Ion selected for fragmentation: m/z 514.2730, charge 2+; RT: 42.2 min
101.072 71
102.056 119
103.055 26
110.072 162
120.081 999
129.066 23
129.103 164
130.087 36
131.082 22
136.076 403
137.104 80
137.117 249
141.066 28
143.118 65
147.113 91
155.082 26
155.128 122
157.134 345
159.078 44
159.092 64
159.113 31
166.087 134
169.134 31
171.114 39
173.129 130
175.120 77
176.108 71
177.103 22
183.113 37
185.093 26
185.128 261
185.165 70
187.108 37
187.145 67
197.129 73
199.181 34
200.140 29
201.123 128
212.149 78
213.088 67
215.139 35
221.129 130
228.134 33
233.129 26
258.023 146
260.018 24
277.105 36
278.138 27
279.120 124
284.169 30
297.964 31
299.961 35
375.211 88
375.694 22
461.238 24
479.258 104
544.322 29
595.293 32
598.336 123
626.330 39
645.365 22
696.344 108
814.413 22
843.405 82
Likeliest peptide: AIFTGYYGK(+8) (confident, 99%)
PTMs: a heavy SILAC label on K9
Theoretical neutral mass: 1026.5266 Da
Error: +4.7 ppm
Intensity explained: 46%
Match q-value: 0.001
Neutral mass: 1026.531 Da
Matched peaks: 120.081 is F immonium, 136.076 is Y immonium, 157.134 is a2, 185.128 is b2, 137.117 is y1-18, 155.128 is y1, 696.344 is y6, 375.211 is y3, 843.405 is y7, 212.149 is y2, 595.293 is y5

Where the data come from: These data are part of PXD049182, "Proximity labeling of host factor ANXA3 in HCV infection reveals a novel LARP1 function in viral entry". Experimental condition: organism: Homo sapiens; hepatitis C virus; strain: Huh7.5; material: cell lysate streptavidin pull-down; extract: biotinylated proteins, streptavidin enrichment, in-gel trypsin digest. The sample was digested using trypsin. Instrument: Q Exactive (fragmentation by HCD).